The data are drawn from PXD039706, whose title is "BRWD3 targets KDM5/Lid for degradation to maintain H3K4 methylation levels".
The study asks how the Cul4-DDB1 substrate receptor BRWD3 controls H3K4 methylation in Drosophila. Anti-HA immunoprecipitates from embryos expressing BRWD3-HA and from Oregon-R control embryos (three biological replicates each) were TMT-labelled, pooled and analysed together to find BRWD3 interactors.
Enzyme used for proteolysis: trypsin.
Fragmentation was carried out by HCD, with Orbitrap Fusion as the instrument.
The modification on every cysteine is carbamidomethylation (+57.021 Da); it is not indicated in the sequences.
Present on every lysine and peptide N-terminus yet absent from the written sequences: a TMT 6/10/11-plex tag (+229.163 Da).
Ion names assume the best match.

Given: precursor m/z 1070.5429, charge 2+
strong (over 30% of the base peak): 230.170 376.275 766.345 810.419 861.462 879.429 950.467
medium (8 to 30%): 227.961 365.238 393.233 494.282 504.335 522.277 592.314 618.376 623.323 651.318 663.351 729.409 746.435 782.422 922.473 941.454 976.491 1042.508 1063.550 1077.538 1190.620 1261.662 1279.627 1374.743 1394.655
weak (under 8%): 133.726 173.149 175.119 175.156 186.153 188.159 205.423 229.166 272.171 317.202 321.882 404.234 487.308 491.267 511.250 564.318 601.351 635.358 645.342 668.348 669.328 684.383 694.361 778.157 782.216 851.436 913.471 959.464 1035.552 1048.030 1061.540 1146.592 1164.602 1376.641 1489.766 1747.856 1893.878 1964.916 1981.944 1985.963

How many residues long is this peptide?
14 residues in total.

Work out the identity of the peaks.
{"376.275": "y1 +K", "504.335": "y2 +Q", "618.376": "y3 +N", "746.435": "y4 +Q", "861.462": "y5 +D", "976.491": "y6 +D", "1077.538": "y7 +T", "1190.620": "y8 +L", "1261.662": "y9 +A", "1374.743": "y10 +L", "1489.766": "y11 +D", "1747.856": "y13 +EE", "393.233": "b1 +Y", "522.277": "b2 +E", "651.318": "b3 +E", "766.345": "b4 +D", "879.429": "b5 +L", "950.467": "b6 +A", "1063.550": "b7 +L", "1164.602": "b8 +T", "1279.627": "b9 +D", "1394.655": "b10 +D", "487.308": "y2-NH3", "601.351": "y3-NH3", "729.409": "y4-NH3", "959.464": "y6-NH3", "1146.592": "b8-H2O", "1376.641": "b10-H2O", "365.238": "a1", "494.282": "a2", "623.323": "a3", "851.436": "a5", "922.473": "a6", "1035.552": "a7", "1061.540": "precursor-H2O++", "230.170": "cleaved tag"}

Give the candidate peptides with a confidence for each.
#1 YEEDLALTDDQNQK (near certain)